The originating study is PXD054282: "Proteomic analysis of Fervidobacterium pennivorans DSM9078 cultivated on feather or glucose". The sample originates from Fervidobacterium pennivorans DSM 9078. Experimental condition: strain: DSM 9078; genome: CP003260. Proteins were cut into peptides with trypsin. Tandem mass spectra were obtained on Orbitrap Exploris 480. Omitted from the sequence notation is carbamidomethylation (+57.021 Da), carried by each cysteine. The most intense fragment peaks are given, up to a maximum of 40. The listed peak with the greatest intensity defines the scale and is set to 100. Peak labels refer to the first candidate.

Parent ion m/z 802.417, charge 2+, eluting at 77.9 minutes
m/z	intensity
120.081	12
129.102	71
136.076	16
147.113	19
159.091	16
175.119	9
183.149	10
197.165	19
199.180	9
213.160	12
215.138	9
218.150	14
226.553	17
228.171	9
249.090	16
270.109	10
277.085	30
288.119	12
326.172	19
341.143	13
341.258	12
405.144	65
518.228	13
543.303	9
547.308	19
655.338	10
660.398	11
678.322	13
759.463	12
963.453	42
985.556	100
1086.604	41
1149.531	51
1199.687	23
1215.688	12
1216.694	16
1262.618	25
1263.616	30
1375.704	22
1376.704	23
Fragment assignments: 985.556 = y9, 129.102 = y1-H2O, 405.144 = b3, 1086.604 = y10, 277.085 = b2, 1199.687 = y11, 547.308 = y5, 147.113 = y1, 326.172 = PEV internal, 249.090 = a2, 218.150 = y2, 341.143 = b3-CH4SO, 518.228 = b4, 213.160 = VI internal, 759.463 = y7, 660.398 = y6, 215.138 = LT internal
Match: M[+15.9949]EQLTPEVISELAK
Probability correct: 99%
Mods: oxidation on M1
Elemental formula: C69H118N16O25S
Calculated mass: 1602.8175 Da
From protein: ATP synthase subunit c (atpE, H9UB90)
Protein's organism: Fervidobacterium pennivorans
Precursor neutral mass: 1602.819 Da
Order not fixed by the main ion series: M1-E2, P6-E7, S10-L12
Likely also present: KVIIWGIDEWSTR (2+), giving 175.119 = y1, 228.171 = b2, 678.322 = y5, 963.453 = y8, 1149.531 = y9, 1262.618 = y10, 1375.704 = y11